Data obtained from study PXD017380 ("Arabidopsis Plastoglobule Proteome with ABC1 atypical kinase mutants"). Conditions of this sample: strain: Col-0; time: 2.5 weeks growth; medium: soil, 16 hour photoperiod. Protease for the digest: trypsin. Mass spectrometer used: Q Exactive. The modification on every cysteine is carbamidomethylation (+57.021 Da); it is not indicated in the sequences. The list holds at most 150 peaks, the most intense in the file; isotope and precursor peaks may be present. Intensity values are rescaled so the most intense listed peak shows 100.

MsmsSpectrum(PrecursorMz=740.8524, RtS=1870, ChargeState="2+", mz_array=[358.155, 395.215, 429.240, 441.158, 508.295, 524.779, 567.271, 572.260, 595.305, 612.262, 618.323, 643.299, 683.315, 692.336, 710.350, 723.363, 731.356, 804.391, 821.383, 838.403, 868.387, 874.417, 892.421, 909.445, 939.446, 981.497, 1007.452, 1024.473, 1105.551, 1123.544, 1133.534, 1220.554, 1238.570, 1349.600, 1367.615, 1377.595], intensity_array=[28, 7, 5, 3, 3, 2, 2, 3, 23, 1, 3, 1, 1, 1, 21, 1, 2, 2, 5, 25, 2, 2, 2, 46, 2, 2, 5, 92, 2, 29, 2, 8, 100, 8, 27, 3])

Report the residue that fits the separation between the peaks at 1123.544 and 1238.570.
Delta = 115.026; match: aspartate (D) (residue mass 115.027).

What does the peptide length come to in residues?
Its length is 13 residues.

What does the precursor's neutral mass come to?
That works out to 1479.690 Da: (m/z − 1.00728) × 2.

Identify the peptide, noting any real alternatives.
IEDVDAQDSLYGR (very high, 99%)

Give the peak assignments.
1238.57,y11+
1024.47,y9+
909.45,y8+
1123.54,y10+
1367.62,y12+
838.40,y7+
710.35,y6+
1349.60,y12-H2O+
1220.55,y11-H2O+
821.38,y7-NH3+
1007.45,y9-NH3+
508.30,y4+
572.26,b5+
892.42,y8-NH3+
692.34,y6-H2O+
643.30,b6+

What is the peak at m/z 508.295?
The m/z 508.295 peak is y4+, meaning the last 4 residues (LYGR), charge 1+.

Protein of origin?
ABC transporter D family member 2, chloroplastic (ABCC2, Q6NLC1), residues 684 to 696; number of other genes with the same peptide: 1.